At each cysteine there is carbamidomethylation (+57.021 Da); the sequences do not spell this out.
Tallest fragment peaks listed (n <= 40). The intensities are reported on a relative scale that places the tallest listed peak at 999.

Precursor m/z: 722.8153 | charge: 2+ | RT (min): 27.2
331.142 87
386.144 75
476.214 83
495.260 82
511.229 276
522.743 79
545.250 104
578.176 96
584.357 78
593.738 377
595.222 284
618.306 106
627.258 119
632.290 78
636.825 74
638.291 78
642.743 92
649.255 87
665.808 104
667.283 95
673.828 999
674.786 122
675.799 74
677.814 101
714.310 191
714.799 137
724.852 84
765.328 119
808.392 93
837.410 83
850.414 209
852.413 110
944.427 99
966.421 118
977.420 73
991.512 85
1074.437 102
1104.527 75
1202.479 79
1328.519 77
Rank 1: KNQGS[Phospho]PEICGFK, 0.90
PTMs: phosphorylation on S5
Mass error: -4.0 ppm
Intensity explained: 42%
Bonds covered: 4 of 11
Species: Homo sapiens
Precursor neutral mass: 1443.616 Da
Fragment annotation:
331.142 87 ICG internal
386.144 75 unassigned
476.214 83 unassigned
495.260 82 unassigned
511.229 276 y4
522.743 79 unassigned
545.250 104 unassigned
578.176 96 unassigned
584.357 78 unassigned
593.738 377 unassigned
595.222 284 b5
618.306 106 unassigned
627.258 119 unassigned
632.290 78 unassigned
636.825 74 unassigned
638.291 78 unassigned
642.743 92 unassigned
649.255 87 unassigned
665.808 104 unassigned
667.283 95 unassigned
673.828 999 parent-H3PO4++
674.786 122 unassigned
675.799 74 unassigned
677.814 101 unassigned
714.310 191 parent-NH3++
714.799 137 unassigned
724.852 84 unassigned
765.328 119 unassigned
808.392 93 unassigned
837.410 83 unassigned
850.414 209 y7
852.413 110 unassigned
944.427 99 unassigned
966.421 118 unassigned
977.420 73 unassigned
991.512 85 unassigned
1074.437 102 y9
1104.527 75 y10-H3PO4
1202.479 79 y10
1328.519 77 unassigned

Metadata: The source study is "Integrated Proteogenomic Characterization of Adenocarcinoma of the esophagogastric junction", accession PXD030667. Source organism: Homo sapiens. Proteolysis was carried out with trypsin. The peptides were measured on autoflex.